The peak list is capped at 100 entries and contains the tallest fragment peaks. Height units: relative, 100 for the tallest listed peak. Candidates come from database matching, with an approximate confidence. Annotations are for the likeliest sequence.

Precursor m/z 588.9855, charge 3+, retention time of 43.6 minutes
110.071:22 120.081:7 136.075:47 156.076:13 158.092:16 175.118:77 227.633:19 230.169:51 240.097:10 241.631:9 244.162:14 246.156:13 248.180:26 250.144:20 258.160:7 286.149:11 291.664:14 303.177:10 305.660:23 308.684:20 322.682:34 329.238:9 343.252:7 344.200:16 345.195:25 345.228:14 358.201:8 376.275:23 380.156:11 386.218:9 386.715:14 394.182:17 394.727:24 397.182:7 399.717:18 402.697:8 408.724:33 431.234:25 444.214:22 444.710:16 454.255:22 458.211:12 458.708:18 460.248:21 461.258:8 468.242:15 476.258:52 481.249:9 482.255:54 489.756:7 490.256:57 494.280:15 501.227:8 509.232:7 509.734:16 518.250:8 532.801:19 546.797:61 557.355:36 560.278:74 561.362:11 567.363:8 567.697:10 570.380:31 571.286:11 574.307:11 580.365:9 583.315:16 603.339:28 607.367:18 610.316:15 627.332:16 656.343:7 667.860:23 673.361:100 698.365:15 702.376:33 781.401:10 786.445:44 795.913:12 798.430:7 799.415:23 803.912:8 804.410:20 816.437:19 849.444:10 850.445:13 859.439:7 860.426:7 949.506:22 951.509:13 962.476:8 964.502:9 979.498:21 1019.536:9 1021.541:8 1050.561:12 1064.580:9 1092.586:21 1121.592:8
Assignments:
immonium Y 136.075
y1-NH3 158.092
y1 175.118
cleaved tag 230.169
b2 2+ 258.160
y2-NH3 286.149
y2 303.177
b3 2+ 322.682
b4 2+ 358.201
b5-H2O 2+ 399.717
b5 2+ 408.724
y3 431.234
b6-H2O 2+ 481.249
b6 2+ 490.256
b7 2+ 546.797
y4 560.278
prec-NH3 3+ 583.315
b8 2+ 603.339
b3-NH3 627.332
b9 2+ 667.860
y5 673.361
b4-NH3 698.365
y6 786.445
b11 2+ 795.913
b5-H2O 798.430
b5-NH3 799.415
b5 816.437
y7 949.506
a6 951.509
b6-NH3 962.476
b6 979.498
y8 1050.561
b7 1092.586
y9 1121.592
ID: [+229.1629]-REEATYLLEQQR
Confidence: 99%
Elemental formula: C73[13C]4H126N21[15N]O25 | Mass error: -1.3 ppm | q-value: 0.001

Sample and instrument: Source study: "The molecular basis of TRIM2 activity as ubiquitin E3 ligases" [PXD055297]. Species in the dataset: Homo sapiens and Mus musculus. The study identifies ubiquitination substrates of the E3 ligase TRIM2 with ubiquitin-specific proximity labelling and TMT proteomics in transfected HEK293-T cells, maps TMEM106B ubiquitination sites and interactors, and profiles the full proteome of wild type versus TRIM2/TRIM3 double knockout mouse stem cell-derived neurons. The sample: method: TMT isobaric labelling, high pH reversed-phase fractionation, nanoLC-MS/MS DDA; fraction: fraction 7. Protease used: trypsin. These are HCD spectra.